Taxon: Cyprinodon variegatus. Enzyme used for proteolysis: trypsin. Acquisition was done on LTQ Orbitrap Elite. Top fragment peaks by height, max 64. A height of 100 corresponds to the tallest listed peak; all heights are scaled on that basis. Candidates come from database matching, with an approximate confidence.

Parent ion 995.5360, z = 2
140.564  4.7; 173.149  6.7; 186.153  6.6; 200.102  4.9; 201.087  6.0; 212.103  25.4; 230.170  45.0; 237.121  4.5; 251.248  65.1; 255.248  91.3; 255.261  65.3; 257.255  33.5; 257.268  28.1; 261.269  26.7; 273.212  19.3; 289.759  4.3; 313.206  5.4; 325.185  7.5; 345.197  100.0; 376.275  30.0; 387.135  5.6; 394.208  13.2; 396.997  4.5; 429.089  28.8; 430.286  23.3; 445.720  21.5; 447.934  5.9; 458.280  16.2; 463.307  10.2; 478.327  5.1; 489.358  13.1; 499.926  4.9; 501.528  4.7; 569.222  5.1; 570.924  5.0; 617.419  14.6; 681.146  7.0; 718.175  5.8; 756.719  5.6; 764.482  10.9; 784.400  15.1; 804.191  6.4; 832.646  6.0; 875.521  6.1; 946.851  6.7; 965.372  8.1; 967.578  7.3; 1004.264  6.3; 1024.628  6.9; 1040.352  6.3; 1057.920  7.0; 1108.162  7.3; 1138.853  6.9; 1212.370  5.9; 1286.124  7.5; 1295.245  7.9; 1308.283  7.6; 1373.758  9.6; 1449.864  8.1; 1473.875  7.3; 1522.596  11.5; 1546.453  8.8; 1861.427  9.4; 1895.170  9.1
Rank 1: [+229.1629]-DIPNDNEAQFQIK[+229.1629] (confident, 99%)
Elemental formula: C82[13C]8H142N20[15N]2O28; Calculated mass: 1989.0573 Da; Precursor mass error: +0.1 ppm; Cleavages seen: 7 of 12; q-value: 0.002; Neutral mass: 1989.057 Da; Order not shown by the fragments: P3-D5, N6-Q9
Marked peaks:
140.564  4.7 = ?; 173.149  6.7 = ?; 186.153  6.6 = ?; 200.102  4.9 = ?; 201.087  6.0 = ?; 212.103  25.4 = ?; 230.170  45.0 = tag ion; 237.121  4.5 = ?; 251.248  65.1 = ?; 255.248  91.3 = ?; 255.261  65.3 = ?; 257.255  33.5 = ?; 257.268  28.1 = ?; 261.269  26.7 = ?; 273.212  19.3 = ?; 289.759  4.3 = ?; 313.206  5.4 = ?; 325.185  7.5 = internal IPN; 345.197  100.0 = b1; 376.275  30.0 = y1; 387.135  5.6 = ?; 394.208  13.2 = ?; 396.997  4.5 = ?; 429.089  28.8 = ?; 430.286  23.3 = a2; 445.720  21.5 = ?; 447.934  5.9 = ?; 458.280  16.2 = b2; 463.307  10.2 = ?; 478.327  5.1 = ?; 489.358  13.1 = y2; 499.926  4.9 = ?; 501.528  4.7 = ?; 569.222  5.1 = ?; 570.924  5.0 = ?; 617.419  14.6 = y3; 681.146  7.0 = ?; 718.175  5.8 = ?; 756.719  5.6 = ?; 764.482  10.9 = y4; 784.400  15.1 = b5; 804.191  6.4 = ?; 832.646  6.0 = ?; 875.521  6.1 = y5-NH3; 946.851  6.7 = ?; 965.372  8.1 = ?; 967.578  7.3 = ?; 1004.264  6.3 = ?; 1024.628  6.9 = ?; 1040.352  6.3 = ?; 1057.920  7.0 = ?; 1108.162  7.3 = ?; 1138.853  6.9 = ?; 1212.370  5.9 = ?; 1286.124  7.5 = ?; 1295.245  7.9 = ?; 1308.283  7.6 = ?; 1373.758  9.6 = ?; 1449.864  8.1 = ?; 1473.875  7.3 = ?; 1522.596  11.5 = ?; 1546.453  8.8 = ?; 1861.427  9.4 = ?; 1895.170  9.1 = ?